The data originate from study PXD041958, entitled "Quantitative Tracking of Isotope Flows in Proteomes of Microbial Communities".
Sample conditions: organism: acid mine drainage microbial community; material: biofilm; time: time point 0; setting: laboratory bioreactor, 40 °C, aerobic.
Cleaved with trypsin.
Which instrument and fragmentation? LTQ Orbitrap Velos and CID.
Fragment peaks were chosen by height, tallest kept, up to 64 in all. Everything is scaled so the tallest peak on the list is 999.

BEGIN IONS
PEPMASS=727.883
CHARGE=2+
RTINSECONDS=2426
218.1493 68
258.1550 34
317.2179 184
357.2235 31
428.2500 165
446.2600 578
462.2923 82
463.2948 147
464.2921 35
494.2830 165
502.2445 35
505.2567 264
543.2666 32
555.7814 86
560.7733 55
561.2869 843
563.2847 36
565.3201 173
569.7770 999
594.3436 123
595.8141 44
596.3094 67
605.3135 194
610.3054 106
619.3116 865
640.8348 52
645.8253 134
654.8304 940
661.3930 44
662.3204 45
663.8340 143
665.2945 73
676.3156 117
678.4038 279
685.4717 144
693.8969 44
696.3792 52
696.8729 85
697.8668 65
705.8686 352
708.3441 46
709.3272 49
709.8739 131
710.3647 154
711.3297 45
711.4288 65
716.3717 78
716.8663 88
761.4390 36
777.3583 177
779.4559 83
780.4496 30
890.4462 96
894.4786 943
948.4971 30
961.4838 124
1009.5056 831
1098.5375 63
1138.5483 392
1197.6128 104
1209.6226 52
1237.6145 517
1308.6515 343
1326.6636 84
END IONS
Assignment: TRVHALTDDEVAK (prob. 99%)
Mods: none
Molecular formula: C61H103N19O22
Matched intensity: 78%
Specificity: one end was not made by the enzyme
Stretches of unproven order: T1-R2
Matched peaks: y2 (218.1493) | b2 (258.1550) | y3 (317.2179) | b3 (357.2235) | y4-H2O (428.2500) | y4 (446.2600) | b4 (494.2830) | b9++ (505.2567) | b10-H2O++ (560.7733) | y5 (561.2869) | b5 (565.3201) | b10++ (569.7770) | b11-H2O++ (610.3054) | b11++ (619.3116) | b12-H2O++ (645.8253) | b12++ (654.8304) | y6 (676.3156) | b6 (678.4038) | b7-H2O (761.4390) | y7 (777.3583) | b7 (779.4559) | y8 (890.4462) | b8 (894.4786) | y9 (961.4838) | b9 (1009.5056) | y10 (1098.5375) | b10 (1138.5483) | y11 (1197.6128) | a11 (1209.6226) | b11 (1237.6145) | b12 (1308.6515)